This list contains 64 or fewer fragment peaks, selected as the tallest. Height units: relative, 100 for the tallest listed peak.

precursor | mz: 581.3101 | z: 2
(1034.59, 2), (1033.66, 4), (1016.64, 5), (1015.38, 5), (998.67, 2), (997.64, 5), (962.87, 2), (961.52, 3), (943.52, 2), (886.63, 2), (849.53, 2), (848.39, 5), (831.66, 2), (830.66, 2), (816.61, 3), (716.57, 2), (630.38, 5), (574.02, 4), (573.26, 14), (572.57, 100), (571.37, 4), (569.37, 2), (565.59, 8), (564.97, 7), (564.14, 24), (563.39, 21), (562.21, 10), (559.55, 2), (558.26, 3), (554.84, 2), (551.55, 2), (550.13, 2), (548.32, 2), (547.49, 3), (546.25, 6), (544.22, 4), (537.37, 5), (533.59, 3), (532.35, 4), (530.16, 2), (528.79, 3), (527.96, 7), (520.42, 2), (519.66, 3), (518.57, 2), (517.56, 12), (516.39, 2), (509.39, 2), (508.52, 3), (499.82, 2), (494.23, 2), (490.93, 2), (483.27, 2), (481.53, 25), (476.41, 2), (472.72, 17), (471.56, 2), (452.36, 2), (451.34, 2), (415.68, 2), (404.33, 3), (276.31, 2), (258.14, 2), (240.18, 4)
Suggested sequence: AELNSDKKEK
Match confidence: 99%
Alternatives: none
PTMs: none | Chemical formula: C48H84N14O19 | Precursor mass error: +1.7 ppm | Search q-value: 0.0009 | Protein: AP-1 complex subunit beta-1 (Ap1b1, O35643) | Neutral mass: 1160.606 Da
Interpreted peaks:
(1034.59, 2) [none], (1033.66, 4) [none], (1016.64, 5) [none], (1015.38, 5) [b9], (998.67, 2) [none], (997.64, 5) [none], (962.87, 2) [none], (961.52, 3) [y8], (943.52, 2) [y8-H2O], (886.63, 2) [none], (849.53, 2) [y7 isotope], (848.39, 5) [y7], (831.66, 2) [none], (830.66, 2) [none], (816.61, 3) [none], (716.57, 2) [none], (630.38, 5) [none], (574.02, 4) [none], (573.26, 14) [prec-NH3++], (572.57, 100) [prec-H2O++], (571.37, 4) [none], (569.37, 2) [none], (565.59, 8) [none], (564.97, 7) [none], (564.14, 24) [none], (563.39, 21) [none], (562.21, 10) [none], (559.55, 2) [none], (558.26, 3) [none], (554.84, 2) [none], (551.55, 2) [none], (550.13, 2) [none], (548.32, 2) [none], (547.49, 3) [none], (546.25, 6) [none], (544.22, 4) [none], (537.37, 5) [none], (533.59, 3) [none], (532.35, 4) [y4], (530.16, 2) [none], (528.79, 3) [none], (527.96, 7) [none], (520.42, 2) [none], (519.66, 3) [none], (518.57, 2) [none], (517.56, 12) [none], (516.39, 2) [none], (509.39, 2) [none], (508.52, 3) [none], (499.82, 2) [none], (494.23, 2) [none], (490.93, 2) [none], (483.27, 2) [none], (481.53, 25) [y8++], (476.41, 2) [none], (472.72, 17) [y8-H2O++ or y8-NH3++], (471.56, 2) [none], (452.36, 2) [none], (451.34, 2) [none], (415.68, 2) [none], (404.33, 3) [y3], (276.31, 2) [none], (258.14, 2) [none], (240.18, 4) [none]

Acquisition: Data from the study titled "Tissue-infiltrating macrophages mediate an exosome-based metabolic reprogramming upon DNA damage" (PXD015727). The sample originates from Mus musculus. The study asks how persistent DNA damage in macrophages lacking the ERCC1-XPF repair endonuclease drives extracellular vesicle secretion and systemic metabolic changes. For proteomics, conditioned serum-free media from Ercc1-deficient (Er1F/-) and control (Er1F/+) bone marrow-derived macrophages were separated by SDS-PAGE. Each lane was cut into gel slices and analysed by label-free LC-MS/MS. The sample: run type: fraction series; material: bone marrow-derived macrophage conditioned medium; medium: serum-free medium; time: 24 hours culture; extract: SDS-PAGE gel slices, in-gel trypsin digest. Protease used: trypsin. Data acquired on LTQ Orbitrap. Fragment tolerance: 0.5 m/z.